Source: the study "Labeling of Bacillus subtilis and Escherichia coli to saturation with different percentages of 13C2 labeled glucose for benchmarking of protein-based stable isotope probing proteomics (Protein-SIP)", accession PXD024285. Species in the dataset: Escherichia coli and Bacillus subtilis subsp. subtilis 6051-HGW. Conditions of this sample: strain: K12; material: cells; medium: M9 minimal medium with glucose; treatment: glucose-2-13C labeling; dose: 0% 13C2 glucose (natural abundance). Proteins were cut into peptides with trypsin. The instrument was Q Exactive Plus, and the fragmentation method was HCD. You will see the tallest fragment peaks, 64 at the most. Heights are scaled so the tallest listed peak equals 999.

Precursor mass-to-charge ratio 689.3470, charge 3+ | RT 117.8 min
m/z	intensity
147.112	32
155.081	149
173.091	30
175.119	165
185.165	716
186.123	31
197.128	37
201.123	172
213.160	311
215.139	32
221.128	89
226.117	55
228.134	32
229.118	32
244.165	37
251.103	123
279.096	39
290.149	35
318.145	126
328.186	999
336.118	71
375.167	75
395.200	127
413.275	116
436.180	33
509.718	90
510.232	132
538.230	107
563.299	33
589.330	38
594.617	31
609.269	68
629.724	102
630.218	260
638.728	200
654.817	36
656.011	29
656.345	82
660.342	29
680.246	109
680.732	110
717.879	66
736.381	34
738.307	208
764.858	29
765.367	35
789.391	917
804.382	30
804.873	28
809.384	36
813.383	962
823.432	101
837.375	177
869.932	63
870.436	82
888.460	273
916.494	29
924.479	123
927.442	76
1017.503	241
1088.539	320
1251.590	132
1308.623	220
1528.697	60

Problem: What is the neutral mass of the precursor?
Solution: From (m/z − 1.00728) × 3 we get 2065.019 Da.

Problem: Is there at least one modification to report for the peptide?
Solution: No modifications to list.

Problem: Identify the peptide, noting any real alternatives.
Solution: LVDLPGYGYAEVPEEMKR (99%)

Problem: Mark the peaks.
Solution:
- y(1), 175.119
- y(4), 563.299
- y(6), 789.391
- y(6)(2+), 395.200
- y(7), 888.460
- y(8), 1017.503
- y(9), 1088.539
- y(11), 1308.623
- y(11)(2+), 654.817
- y(13), 1528.697
- y(13)(2+), 764.858
- y(14)(2+), 813.383
- y(15)(2+), 869.932
- y(16)(2+), 927.442
- b(2), 213.160
- b(3), 328.186
- y(14)-18(2+), 804.382
- y(14)-17(2+), 804.873
- a(2), 185.165
- int PG, 155.081
- int VP, 197.128
- int DL-28, 201.123
- int DL, 229.118
- int PGY, 318.145
- int PGYG, 375.167
- int PGYGY, 538.230
- int PGYGYA, 609.269
- y(13)(2+)+i, 765.367
- y(15)(2+)+i, 870.436
Probable second peptide in the scan: DYGVGSDVYSVTSFTELAR/3 at m/z 689.33, with b(2) 279.096, b(3) 336.118, y(5) 589.330, y(7) 823.432, y(8) 924.479